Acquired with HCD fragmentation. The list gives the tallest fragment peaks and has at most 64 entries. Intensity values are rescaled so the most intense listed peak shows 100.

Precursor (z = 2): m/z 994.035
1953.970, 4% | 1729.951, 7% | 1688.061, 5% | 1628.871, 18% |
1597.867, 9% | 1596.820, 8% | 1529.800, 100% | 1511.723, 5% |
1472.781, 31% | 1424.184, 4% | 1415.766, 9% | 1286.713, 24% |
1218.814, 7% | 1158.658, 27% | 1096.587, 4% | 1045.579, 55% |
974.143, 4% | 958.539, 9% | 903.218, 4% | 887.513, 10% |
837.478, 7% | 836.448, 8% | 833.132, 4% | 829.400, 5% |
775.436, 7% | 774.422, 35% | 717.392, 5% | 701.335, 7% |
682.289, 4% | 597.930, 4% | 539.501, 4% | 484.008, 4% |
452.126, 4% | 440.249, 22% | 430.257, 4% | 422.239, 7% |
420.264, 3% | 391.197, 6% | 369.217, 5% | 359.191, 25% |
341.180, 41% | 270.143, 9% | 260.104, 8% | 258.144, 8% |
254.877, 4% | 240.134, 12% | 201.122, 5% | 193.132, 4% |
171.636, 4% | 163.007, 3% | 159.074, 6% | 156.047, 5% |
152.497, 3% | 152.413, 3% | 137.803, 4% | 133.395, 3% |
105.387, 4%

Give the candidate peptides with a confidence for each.
1) ASVTVGGEQISAIGRGIC[+57.0215]VL, very high

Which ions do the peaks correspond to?
159.074 b2, 201.122 int VT, 240.134 b3-H2O, 258.144 b3, 260.104 int C[+57.0215]V, 341.180 b4-H2O, 359.191 b4, 391.197 y3, 440.249 b5-H2O, 701.335 b8, 717.392 y6, 774.422 y7, 829.400 b9, 887.513 y8, 958.539 y9, 1045.579 y10, 1158.658 y11, 1286.713 y12, 1415.766 y13, 1472.781 y14, 1529.800 y15, 1628.871 y16, 1729.951 y17